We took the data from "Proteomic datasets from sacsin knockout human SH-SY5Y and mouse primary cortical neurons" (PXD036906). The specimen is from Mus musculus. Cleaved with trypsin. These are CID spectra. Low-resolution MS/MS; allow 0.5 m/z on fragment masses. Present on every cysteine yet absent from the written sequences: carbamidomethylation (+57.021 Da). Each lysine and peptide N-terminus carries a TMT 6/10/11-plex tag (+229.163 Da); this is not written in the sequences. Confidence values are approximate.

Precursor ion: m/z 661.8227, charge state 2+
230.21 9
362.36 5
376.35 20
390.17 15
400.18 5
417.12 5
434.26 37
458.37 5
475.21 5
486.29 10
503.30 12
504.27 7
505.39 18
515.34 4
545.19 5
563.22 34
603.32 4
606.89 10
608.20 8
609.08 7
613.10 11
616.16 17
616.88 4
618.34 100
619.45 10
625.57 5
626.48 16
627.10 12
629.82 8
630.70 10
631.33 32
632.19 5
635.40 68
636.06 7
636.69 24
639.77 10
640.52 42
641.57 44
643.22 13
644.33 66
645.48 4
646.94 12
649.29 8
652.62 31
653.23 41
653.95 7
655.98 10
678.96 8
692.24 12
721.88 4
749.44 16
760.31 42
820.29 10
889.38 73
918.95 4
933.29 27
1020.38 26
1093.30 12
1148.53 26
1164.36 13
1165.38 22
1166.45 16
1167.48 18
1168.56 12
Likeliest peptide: CLQEEMQR (confidence 99%)
Formula: C50[13C]4H92N15[15N]O18S2; Calculated mass: 1321.6321 Da; Error: -1.0 ppm; Explained intensity: 34%; Cleavages seen: 7 of 7; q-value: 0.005; Organism: Mus musculus
Explained peaks:
- 390.17: b1
- 417.12: y3-17
- 434.26: y3
- 458.37: y7-18(2+)
- 475.21: a2
- 503.30: b2
- 545.19: y4-18
- 563.22: y4
- 603.32: a3
- 631.33: b3
- 632.19: b3+i
- 652.62: prec-18(2+)
- 692.24: y5
- 760.31: b4
- 820.29: y6
- 889.38: b5
- 933.29: y7
- 1020.38: b6
- 1148.53: b7